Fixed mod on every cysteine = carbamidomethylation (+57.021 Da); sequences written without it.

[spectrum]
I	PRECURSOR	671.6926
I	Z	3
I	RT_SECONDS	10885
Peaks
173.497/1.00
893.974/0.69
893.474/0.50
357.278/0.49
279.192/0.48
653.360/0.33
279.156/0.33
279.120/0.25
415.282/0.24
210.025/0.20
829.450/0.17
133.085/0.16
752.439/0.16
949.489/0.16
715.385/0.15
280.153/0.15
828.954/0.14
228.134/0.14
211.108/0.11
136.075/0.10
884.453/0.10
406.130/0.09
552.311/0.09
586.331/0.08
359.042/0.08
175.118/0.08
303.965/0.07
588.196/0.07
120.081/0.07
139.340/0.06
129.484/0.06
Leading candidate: VQENLLASGVDLVTYITR and a sodium ion in place of a proton (+21.982 Da), position not fixed by the fragments (40%)
Neutral mass: 2012.056 Da
Assignments:
175.12 y1+
552.31 y4+
653.36 y5+
752.44 y6+
715.39 y13++
828.95 y15++
893.47 y16++
228.13 b2+
884.45 y16-H2O++
211.11 b2-NH3+
136.08 imm. Y
829.45 y15++ iso1
893.97 y16++ iso1

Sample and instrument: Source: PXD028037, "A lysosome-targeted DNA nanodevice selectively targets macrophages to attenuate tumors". This one is from Mus musculus. The study asks why tumor-associated macrophages cross-present antigens poorly, linking this to hyperactive lysosomal cysteine protease activity, and tests a lysosome-targeted DNA nanodevice (E64-DNA) that inhibits these proteases in mouse tumor models. Proteomics compared whole-cell lysates of M1 and M2 bone marrow-derived macrophages and sorted M1-like and M2-like tumor-associated macrophages. For digestion, trypsin was used. Fragmentation by HCD; spectra measured on Orbitrap Fusion Lumos.